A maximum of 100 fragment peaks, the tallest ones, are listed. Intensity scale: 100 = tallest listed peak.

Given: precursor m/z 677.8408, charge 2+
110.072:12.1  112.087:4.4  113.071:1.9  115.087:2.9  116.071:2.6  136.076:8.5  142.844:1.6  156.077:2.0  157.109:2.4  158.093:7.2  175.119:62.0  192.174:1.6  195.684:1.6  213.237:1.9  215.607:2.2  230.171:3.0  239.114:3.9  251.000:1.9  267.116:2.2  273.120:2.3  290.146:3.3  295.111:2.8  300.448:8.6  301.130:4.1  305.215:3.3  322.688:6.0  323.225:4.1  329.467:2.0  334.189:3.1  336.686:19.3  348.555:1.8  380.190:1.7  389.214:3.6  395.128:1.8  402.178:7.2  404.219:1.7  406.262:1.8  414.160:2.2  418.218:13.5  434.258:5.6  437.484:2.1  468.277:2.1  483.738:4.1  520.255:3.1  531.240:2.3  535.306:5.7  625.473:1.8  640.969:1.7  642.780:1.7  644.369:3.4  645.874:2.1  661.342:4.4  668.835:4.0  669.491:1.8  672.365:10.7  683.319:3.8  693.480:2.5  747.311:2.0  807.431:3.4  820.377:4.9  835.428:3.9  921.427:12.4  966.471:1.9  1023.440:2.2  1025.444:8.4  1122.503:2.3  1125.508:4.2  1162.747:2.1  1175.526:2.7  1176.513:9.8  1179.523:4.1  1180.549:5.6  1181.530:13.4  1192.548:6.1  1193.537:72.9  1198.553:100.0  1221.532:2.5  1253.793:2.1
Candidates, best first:
1. [TMTpro]-ETHYMVDR - 99%
Bond coverage: 7 of 7
Neutral mass: 1353.667 Da
Stretches of unproven order: none
Peak assignments:
175.119 → y1
418.218 → b4 2+
921.427 → y7
110.072 → imm H
672.365 → b3
136.076 → imm Y
158.093 → y1-NH3
402.178 → y6-NH3 2+
535.306 → b2
434.258 → b1
820.377 → y6
112.087 → imm R-NH3
483.738 → b5 2+
668.835 → precursor-H2O 2+
835.428 → b4
683.319 → y5
389.214 → y3
644.369 → a3
807.431 → a4
305.215 → cleaved tag
290.146 → y2
520.255 → y4
157.109 → y1-H2O
531.240 → int. HYMV
273.120 → y2-NH3
966.471 → b5
406.262 → a1

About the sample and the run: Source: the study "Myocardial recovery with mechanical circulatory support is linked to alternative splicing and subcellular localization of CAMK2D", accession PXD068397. Sample: Homo sapiens. Digestion was done with trypsin. The measurements were made on Q Exactive HF-X. Note that fragments of known charge are reported as if singly charged.